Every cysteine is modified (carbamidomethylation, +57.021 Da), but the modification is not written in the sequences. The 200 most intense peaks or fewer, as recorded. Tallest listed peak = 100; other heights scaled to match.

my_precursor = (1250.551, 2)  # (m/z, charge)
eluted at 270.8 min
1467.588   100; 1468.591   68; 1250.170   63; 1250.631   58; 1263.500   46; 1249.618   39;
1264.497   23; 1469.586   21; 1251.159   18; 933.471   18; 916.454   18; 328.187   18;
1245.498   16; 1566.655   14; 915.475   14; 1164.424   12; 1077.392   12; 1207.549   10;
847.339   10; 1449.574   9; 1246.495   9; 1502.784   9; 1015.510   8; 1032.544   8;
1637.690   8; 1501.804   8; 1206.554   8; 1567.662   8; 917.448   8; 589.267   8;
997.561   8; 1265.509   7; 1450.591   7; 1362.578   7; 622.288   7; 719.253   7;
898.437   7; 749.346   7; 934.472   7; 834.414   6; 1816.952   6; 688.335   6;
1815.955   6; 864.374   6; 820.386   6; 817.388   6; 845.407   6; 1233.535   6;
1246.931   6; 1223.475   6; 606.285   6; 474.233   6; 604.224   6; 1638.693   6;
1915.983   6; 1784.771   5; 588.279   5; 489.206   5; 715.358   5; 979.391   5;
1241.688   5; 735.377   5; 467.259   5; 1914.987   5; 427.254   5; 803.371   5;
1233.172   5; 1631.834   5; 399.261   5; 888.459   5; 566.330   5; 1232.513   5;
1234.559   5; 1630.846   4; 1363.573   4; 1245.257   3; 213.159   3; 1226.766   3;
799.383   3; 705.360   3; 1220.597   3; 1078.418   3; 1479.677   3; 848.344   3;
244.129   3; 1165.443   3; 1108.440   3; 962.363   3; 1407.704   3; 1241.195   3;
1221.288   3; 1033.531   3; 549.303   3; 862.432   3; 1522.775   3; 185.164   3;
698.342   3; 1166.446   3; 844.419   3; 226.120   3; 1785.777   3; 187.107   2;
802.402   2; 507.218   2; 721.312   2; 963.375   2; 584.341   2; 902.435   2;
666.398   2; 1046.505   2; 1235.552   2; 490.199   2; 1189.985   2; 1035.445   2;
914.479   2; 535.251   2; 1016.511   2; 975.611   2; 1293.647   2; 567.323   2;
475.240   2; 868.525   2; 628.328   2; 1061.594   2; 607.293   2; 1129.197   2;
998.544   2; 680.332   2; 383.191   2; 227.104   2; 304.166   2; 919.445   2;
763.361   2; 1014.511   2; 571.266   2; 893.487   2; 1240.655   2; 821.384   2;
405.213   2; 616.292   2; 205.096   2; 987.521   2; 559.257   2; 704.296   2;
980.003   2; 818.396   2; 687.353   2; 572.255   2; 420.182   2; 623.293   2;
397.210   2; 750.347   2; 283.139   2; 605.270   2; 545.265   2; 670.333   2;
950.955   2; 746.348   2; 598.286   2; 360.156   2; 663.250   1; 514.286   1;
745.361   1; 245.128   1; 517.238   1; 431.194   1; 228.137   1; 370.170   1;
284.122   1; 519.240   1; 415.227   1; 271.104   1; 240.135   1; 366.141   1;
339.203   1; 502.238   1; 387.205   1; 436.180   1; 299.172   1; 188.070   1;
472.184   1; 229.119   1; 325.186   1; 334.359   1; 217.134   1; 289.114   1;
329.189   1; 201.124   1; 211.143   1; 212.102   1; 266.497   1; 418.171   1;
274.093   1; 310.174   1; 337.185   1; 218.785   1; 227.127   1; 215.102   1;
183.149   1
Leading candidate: VLDVSNSFAVPFDEDDKDDSVW picked at isotope +1
How sure: 0.90
Modified residues: none | Cleavages seen: 16 of 21 | Source protein: 26S proteasome non-ATPase regulatory subunit 7 (PSMD7, P51665) | Protein positions: 47-68 | Observed mass: 2499.087 Da (M+1 peak)
Assignments:
a2: 185.164
internal VS: 187.107
internal LD-CO: 201.124
y1: 205.096
b2: 213.159
internal DV: 215.102
internal PF-CO: 217.134
internal LD: 229.119
internal DK: 244.129
internal PF: 245.128
internal SNS-H2O: 271.104
internal SNS: 289.114
y2: 304.166
b3-H2O: 310.174
b3: 328.187
b3 13C: 329.189
internal PFD: 360.156
a4: 399.261
internal SFAV: 405.213
b4: 427.254
internal SNSF: 436.180
b5: 514.286
internal PFDED: 604.224
b6: 628.328
b7-NH3: 698.342
b7: 715.358
internal PFDEDD: 719.253
y6: 749.346
y6 13C: 750.347
b8-H2O: 844.419
b8-NH3: 845.407
y7-NH3: 847.339
y7-NH3 13C: 848.344
b8: 862.432
y7: 864.374
b9-NH3: 916.454
b9: 933.471
b9 13C: 934.472
y8-NH3: 962.363
y8: 979.391
b10-H2O: 1014.511
b10-NH3: 1015.510
b10-NH3 13C: 1016.511
b10: 1032.544
y9: 1108.440
y10: 1223.475
y12-H2O: 1449.574
y12: 1467.588
y12 13C: 1468.591
y12 13C2: 1469.586
y13: 1566.655
y13 13C: 1567.662
y14: 1637.690
y14 13C: 1638.693
y15: 1784.771
y15 13C: 1785.777

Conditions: The sample was obtained from Homo sapiens. Acquired with HCD fragmentation.